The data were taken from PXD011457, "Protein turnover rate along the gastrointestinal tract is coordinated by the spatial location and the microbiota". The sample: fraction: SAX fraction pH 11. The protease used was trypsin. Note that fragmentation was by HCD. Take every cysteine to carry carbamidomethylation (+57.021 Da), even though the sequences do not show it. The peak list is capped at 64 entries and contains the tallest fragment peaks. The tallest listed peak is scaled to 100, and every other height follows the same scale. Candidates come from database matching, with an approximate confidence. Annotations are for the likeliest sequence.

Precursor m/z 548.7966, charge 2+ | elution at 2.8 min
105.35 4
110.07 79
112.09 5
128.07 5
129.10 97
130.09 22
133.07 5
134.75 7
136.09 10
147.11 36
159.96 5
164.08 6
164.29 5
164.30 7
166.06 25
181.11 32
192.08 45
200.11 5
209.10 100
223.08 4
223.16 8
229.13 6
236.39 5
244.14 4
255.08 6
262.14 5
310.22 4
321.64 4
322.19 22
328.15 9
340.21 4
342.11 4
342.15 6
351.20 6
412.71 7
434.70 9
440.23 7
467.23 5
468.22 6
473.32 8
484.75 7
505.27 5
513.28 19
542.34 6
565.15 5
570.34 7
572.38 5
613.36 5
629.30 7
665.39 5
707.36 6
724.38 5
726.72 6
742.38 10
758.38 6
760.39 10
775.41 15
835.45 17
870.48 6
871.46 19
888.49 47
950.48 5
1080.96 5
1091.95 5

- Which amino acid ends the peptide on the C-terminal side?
  The residue is lysine (K).

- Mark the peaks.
  y1 +K = 147.11, y2 +D = 262.14, y6 = 775.41, y7 +L = 888.49, y8^2+ +H = 513.28, b2 +AH = 209.10, b3 +L = 322.19, b6 +NRD = 707.36, b7 +K = 835.45, b8 +D = 950.48, y1-H2O = 129.10, y1-NH3 = 130.09, y6-NH3 = 758.38, y7-H2O = 870.48, y7-NH3 = 871.46, b8-NH3^2+ = 467.23, a2 = 181.11, Imm-H = 110.07, Imm-R-NH3 = 112.09

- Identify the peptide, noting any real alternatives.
  AHLNRDKDK
Reliability: almost certain, 99%

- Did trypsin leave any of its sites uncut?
  Total missed: 2 (after R5 and K7).

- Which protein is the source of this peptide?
  Ubiquitin-like domain-containing CTD phosphatase 1 (Ublcp1, Q8BGR9), residues 274 to 282.

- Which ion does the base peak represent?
  m/z 209.10 is assigned as b2, that is, the first 2 residues (AH), charge 1+.

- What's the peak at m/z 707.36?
  m/z 707.36 is b6: the first 6 residues (AHLNRD), charge 1+.